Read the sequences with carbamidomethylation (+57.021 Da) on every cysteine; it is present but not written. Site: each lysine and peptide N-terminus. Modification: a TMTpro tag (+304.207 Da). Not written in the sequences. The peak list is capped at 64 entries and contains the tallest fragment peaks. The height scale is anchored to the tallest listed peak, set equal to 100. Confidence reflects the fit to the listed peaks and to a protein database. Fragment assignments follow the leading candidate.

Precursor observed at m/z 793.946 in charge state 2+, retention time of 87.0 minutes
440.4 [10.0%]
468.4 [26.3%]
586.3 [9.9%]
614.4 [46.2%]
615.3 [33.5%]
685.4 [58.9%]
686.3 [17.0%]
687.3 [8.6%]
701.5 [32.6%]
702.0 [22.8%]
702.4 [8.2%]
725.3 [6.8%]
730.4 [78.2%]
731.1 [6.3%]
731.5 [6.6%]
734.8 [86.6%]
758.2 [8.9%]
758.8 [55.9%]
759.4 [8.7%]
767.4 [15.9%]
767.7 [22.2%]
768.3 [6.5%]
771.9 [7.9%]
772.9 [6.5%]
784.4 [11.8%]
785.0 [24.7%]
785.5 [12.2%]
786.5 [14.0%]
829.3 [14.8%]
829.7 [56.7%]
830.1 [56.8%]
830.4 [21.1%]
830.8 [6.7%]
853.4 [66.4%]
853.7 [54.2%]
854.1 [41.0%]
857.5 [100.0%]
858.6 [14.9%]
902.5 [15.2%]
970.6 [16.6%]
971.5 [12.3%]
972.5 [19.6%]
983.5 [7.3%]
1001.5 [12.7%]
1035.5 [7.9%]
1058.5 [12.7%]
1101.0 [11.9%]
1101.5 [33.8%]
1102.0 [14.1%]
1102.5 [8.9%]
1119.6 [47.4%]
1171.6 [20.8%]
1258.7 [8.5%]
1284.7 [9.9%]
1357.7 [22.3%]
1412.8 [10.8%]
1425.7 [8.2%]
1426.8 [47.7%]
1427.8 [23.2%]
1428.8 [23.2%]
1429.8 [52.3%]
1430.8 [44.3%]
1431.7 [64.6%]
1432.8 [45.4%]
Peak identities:
586.3	y(5)
685.4	y(6)
786.5	y(7)
857.5	y(8)
972.5	y(9)
1119.6	y(10)
468.4	b(1)
730.4	b(3)
902.5	b(5)
1001.5	b(6)
1058.5	b(7)
1171.6	b(8)
1284.7	b(9)
1412.8	b(10)
983.5	b(6)-H2O
440.4	a(1)
785.0	prec-H2O²⁺
686.3	y(6) M+1
858.6	y(8) M+1
Assignment: YFDATVGLLQR
Certainty: 0.99
PTMs: only the fixed ones
Elemental formula: C67[13C]7H116N16[15N]2O20
Bonds covered: 10 of 10
Protein match: UPF0309 protein KY5_3570c (KY5_3570c, A0A291QAJ9)
Location: 13-23
Taxon: Streptomyces formicae

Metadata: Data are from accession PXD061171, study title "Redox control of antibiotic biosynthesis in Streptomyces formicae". The analysed material came from Streptomyces formicae. Digested with trypsin. MS2 spectra: CID, acquired on Orbitrap Eclipse. Low-resolution MS/MS; allow 0.5 m/z on fragment masses.